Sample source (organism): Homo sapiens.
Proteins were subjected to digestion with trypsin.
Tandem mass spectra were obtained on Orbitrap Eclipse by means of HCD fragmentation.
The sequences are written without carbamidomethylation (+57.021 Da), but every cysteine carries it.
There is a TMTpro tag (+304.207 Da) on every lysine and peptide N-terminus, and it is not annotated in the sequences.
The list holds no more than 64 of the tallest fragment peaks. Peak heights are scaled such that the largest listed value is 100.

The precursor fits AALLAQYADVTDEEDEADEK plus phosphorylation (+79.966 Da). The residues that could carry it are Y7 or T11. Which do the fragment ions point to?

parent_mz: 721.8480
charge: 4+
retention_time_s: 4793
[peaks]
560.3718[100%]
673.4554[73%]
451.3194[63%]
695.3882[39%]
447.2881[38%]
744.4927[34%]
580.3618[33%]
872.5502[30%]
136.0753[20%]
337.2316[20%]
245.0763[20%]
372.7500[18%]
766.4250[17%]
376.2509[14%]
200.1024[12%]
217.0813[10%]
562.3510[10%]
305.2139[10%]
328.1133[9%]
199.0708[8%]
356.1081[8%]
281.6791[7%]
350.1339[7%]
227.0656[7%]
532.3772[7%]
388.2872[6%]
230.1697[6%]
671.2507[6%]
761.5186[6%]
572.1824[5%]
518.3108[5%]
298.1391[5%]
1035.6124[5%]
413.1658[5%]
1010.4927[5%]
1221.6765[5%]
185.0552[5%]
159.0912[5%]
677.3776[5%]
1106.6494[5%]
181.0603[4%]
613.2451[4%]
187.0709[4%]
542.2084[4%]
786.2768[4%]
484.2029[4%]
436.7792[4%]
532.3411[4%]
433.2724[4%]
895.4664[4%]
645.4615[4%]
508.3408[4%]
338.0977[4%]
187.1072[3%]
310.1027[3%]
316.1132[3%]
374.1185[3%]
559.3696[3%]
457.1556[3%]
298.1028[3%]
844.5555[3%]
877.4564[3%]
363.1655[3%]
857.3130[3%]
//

A modification at T11 accounts for b7+ at 1035.6124, b8+ at 1106.6494 and b9+ at 1221.6765, whereas one at Y7 does not. The answer is T11, corresponding to AALLAQYADVT[Phospho]DEEDEADEK.

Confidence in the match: almost certain
Peaks accounted for: 451.32 y1+; 580.36 y2+; 695.39 y3+; 766.43 y4+; 895.47 y5+; 1010.49 y6+; 376.25 b1+; 447.29 b2+; 560.37 b3+; 673.46 b4+; 744.49 b5+; 872.55 b6+; 1035.61 b7+; 1106.65 b8+; 1221.68 b9+; 562.35 y2-H2O+; 281.68 y2-H2O++; 677.38 y3-H2O+; 877.46 y5-H2O+; 532.38 a3+; 645.46 a4+; 844.56 a6+; 187.07 int AD; 200.10 int AQ; 217.08 int DE-CO; 227.07 int DE-H2O; 245.08 int DE; 298.10 int DEA-H2O; 316.11 int DEA; 350.13 int YAD; 356.11 int DEE-H2O; 363.17 int AQY; 374.12 int DEE; 136.08 imm(Y); 305.21 tag ion